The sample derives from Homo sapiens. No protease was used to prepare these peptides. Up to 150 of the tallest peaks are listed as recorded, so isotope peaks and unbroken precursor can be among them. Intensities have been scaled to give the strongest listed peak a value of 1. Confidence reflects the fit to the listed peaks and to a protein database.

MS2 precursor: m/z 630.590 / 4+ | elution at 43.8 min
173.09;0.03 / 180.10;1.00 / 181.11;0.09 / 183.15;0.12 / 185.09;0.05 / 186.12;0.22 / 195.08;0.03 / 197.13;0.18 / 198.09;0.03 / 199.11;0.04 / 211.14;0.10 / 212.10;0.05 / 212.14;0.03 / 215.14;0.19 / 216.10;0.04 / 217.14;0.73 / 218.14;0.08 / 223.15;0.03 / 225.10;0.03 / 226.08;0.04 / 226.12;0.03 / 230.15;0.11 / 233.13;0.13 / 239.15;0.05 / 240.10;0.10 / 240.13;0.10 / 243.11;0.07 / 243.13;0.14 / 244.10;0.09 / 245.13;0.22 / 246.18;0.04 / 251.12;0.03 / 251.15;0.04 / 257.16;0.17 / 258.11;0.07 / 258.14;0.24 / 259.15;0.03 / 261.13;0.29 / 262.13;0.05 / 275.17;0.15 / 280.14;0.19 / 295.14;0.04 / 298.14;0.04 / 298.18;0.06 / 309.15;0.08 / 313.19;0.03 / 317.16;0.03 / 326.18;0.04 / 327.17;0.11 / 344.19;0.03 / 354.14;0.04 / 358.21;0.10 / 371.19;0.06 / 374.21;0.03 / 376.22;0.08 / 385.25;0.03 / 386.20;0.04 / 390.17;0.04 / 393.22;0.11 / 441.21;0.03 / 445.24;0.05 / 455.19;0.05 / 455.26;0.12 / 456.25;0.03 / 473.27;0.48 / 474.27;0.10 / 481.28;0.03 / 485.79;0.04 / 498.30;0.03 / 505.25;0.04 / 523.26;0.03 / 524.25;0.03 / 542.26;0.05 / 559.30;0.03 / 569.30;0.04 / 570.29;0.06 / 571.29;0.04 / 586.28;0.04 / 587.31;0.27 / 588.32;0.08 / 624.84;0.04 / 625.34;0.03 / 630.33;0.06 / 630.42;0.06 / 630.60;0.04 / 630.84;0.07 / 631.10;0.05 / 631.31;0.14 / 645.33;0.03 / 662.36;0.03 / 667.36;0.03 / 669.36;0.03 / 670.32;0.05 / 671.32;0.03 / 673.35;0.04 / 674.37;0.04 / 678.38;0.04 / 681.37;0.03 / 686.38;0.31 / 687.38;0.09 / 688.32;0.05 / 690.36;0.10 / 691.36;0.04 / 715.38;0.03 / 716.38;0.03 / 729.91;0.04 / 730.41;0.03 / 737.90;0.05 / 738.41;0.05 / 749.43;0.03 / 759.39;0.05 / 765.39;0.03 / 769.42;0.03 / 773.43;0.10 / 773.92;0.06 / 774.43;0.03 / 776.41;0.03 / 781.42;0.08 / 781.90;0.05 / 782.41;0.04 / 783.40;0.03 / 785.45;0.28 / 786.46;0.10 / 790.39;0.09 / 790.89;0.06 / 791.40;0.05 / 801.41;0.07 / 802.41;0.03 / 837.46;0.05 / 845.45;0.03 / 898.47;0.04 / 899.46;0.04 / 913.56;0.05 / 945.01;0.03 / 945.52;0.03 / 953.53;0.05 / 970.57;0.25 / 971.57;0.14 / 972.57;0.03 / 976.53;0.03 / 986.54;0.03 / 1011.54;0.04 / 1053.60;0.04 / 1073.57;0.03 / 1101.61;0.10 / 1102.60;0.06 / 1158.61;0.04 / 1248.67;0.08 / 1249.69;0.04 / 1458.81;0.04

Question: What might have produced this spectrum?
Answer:
#1 LM[+15.9949]IEQNTKSPLFMGKVVNPTQK 0.99

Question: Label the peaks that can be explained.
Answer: 275.17 = y2, 376.22 = y3, 473.27 = y4, 587.31 = y5, 686.38 = y6, 785.45 = y7, 393.22 = y7^2, 970.57 = y9, 485.79 = y9^2, 1101.61 = y10, 1248.67 = y11, 624.84 = y11^2, 1458.81 = y13, 729.91 = y13^2, 773.43 = y14^2, 945.01 = y17^2, 1073.57 = y19^2, 261.13 = b2, 374.21 = b3, 715.38 = b19^3, 257.16 = y2-H2O, 258.14 = y2-NH3, 358.21 = y3-H2O, 180.10 = y3-NH3^2, 455.26 = y4-H2O, 569.30 = y5-H2O, 570.29 = y5-NH3, 669.36 = y6-NH3, 197.13 = b2-CH4SO, 782.41 = b7-CH4SO, 233.13 = a2, 183.15 = PL-CO internal, 185.09 = SP internal, 186.12 = GK internal, 198.09 = NT-H2O internal, 199.11 = PT internal, 211.14 = PL internal, 212.10 = NP internal, 212.14 = TK-H2O internal, 215.14 = IE-CO internal, 216.10 = NT internal, 230.15 = TK internal, 240.10 = EQ-H2O internal, 243.11 = QN internal, 243.13 = IE internal, 258.11 = EQ internal, 298.18 = SPL internal, 309.15 = PTQ-H2O internal, 313.19 = KSP internal, 317.16 = MGK internal, 327.17 = PTQ internal, 344.19 = NTK internal, 371.19 = IEQ internal, 390.17 = M[+15.9949]IE internal, 445.24 = SPLF internal, 674.37 = PLFMGK internal, 259.15 = y2-NH3 13C, 262.13 = b2 13C, 474.27 = y4 13C, 571.29 = y5-NH3 13C, 588.32 = y5 13C, 687.38 = y6 13C, 730.41 = y13^2 13C, 773.92 = y14^2 13C, 774.43 = y14^2 13C2, 786.46 = y7 13C, 945.52 = y17^2 13C, 971.57 = y9 13C, 972.57 = y9 13C2, 1102.60 = y10 13C

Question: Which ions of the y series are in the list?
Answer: y2, y3, y4, y5, y6, y7, y9, y10, y11, y13, y14, y17 and y19.

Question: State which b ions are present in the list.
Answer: b2, b3 and b19.

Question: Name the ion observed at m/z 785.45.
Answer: It is y7 at m/z 785.45: the last 7 residues (VVNPTQK), charge 1+.

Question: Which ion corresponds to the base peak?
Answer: The peak at m/z 180.10 comes from y3-NH3^2, that is, the last 3 residues (TQK), charge 2+ after loss of ammonia.